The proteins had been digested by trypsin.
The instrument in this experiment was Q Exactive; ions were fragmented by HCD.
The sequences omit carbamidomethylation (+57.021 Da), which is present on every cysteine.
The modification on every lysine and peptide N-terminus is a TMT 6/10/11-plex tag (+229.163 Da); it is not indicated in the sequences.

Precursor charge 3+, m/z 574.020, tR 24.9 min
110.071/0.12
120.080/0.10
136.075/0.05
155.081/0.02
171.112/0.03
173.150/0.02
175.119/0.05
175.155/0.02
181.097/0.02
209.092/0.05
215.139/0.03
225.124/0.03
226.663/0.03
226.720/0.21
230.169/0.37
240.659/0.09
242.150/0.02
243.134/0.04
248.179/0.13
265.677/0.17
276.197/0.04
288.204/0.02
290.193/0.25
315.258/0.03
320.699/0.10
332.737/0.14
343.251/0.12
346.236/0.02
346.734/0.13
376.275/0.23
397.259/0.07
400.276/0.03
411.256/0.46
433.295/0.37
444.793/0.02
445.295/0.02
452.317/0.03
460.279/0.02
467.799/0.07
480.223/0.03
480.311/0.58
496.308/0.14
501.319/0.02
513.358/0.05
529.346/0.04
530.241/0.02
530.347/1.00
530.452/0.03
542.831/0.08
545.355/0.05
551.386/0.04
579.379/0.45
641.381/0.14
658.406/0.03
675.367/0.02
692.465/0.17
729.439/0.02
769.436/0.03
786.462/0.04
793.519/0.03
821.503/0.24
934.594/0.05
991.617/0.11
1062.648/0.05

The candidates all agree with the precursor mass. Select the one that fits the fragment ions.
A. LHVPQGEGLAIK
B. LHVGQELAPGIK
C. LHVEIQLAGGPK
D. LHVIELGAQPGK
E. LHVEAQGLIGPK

D
The b and y ions that match come to 6 for A, 7 for B, 12 for C, 21 for D and 8 for E.

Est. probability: 99%
Labelled peaks: y1 at 376.275, y2 at 433.295, y3 at 530.347, y3^2+ at 265.677, y4 at 658.406, y5 at 729.439, y6 at 786.462, b1 at 343.251, b2 at 480.311, b2^2+ at 240.659, b3 at 579.379, b3^2+ at 290.193, b4 at 692.465, b4^2+ at 346.734, b5 at 821.503, b5^2+ at 411.256, b6 at 934.594, b6^2+ at 467.799, b7 at 991.617, b7^2+ at 496.308, b8 at 1062.648, y4-NH3 at 641.381, y6-NH3 at 769.436, a1 at 315.258, a2 at 452.317, a3 at 551.386, a5 at 793.519, internal-PG at 155.081, internal-LG at 171.112, internal-IE-CO at 215.139, internal-IE-H2O at 225.124, internal-LGA at 242.150, internal-IE at 243.134, immonium H at 110.071, intact tag at 230.169